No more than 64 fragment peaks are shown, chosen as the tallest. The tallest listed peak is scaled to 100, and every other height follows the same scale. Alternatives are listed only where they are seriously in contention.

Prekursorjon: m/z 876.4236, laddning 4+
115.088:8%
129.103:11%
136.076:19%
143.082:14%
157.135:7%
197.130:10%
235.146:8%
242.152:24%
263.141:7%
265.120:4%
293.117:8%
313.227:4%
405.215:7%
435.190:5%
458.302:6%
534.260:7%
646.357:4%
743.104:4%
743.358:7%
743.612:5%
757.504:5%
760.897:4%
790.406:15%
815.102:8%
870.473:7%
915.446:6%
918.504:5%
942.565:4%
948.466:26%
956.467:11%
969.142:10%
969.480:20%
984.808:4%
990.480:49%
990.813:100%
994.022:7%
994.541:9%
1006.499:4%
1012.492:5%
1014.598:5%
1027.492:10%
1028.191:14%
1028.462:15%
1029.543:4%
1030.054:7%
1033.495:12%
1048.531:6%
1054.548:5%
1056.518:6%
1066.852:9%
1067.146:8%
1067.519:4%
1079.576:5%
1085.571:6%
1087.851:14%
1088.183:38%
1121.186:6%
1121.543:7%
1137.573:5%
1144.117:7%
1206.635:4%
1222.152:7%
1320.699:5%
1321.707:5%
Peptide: AAVYEPEM(ox)WDAKSLPYDTAEMGLKGSPTSVSR
P(correct): 0.85
Theoretical neutral mass: 3501.6432 Da | Mass error: +6.3 ppm | Share of listed intensity explained: 52% | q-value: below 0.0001 | Protein match: Electron transfer flavoprotein small subunit (DEACI_2541, A0A8S0WZA0) | Residues: 199-230 | Protein's organism: Acididesulfobacillus acetoxydans | Order not fixed by the main ion series: P6-K12, S13-L14, P15-D17, T18-L23, G25-S26, P27-R32
Fragment assignments: 115.09 a2 | 136.08 imm(Y) | 143.08 b2 | 242.15 b3 | 405.22 b4 | 534.26 b5 | 646.36 y6 | 760.90 y15 2+ | 790.41 y8 | 918.50 y9 | 948.47 y18 2+ | 990.48 y27 3+ | 990.81 y27 3+ isotope | 1033.50 y28 3+ | 1048.53 y20 2+ | 1087.85 y29 3+ | 1088.18 y29 3+ isotope

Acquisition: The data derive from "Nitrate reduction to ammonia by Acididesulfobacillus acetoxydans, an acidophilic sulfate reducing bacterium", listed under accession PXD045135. Sample organism: Acididesulfobacillus acetoxydans. The sample: strain: DSM 29876; material: cells; medium: anoxic basal medium with glycerol and yeast extract; time: mid-exponential phase; treatment: sulfate as electron acceptor (20 mM sulfate). For digestion, trypsin was used. Measured on Orbitrap Exploris 480 (HCD).